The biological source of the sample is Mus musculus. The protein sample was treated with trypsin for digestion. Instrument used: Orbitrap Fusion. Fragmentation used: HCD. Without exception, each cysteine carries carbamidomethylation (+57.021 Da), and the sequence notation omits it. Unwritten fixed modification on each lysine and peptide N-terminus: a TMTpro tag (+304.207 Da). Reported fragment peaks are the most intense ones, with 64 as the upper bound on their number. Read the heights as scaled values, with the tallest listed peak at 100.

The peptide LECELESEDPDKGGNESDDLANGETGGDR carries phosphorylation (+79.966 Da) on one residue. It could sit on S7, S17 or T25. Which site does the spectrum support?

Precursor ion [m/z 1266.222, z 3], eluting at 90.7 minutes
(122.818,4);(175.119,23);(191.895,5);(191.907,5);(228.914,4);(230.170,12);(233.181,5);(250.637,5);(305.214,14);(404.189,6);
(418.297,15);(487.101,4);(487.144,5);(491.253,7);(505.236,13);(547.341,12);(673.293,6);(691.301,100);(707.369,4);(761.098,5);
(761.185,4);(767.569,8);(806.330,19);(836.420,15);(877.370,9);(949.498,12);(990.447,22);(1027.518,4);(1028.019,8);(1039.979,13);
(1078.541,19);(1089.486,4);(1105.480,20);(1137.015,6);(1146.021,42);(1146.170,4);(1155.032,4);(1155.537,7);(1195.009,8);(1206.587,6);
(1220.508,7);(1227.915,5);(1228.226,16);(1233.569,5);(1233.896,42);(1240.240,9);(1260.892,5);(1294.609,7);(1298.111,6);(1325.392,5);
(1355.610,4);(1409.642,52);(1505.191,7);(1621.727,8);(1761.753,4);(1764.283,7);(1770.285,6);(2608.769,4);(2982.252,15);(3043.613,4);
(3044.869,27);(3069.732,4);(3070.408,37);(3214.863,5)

The site that agrees with y5 at 505.236 and y7 at 691.301 is S17 and not T25. A modification at S17 accounts for b8 at 1294.609, b9 at 1409.642 and b11 at 1621.727, whereas one at S7 does not. The site of modification is S17; the peptide is LECELESEDPDKGGNES(+79.97)DDLANGETGGDR.

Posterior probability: 99%
Annotated peaks: 175.119 is y1, 305.214 is whole tag, 404.189 is y4, 418.297 is b1, 505.236 is y5, 547.341 is b2, 673.293 is y7-H2O, 691.301 is y7, 707.369 is b3, 836.420 is b4, 949.498 is b5, 1027.518 is b12 2+, 1028.019 is b12 2+ isotope, 1078.541 is b6, 1233.569 is prec-H3PO4 3+, 1294.609 is b8, 1298.111 is b18-H3PO4 2+, 1355.610 is b19-H3PO4 2+, 1409.642 is b9, 1621.727 is b11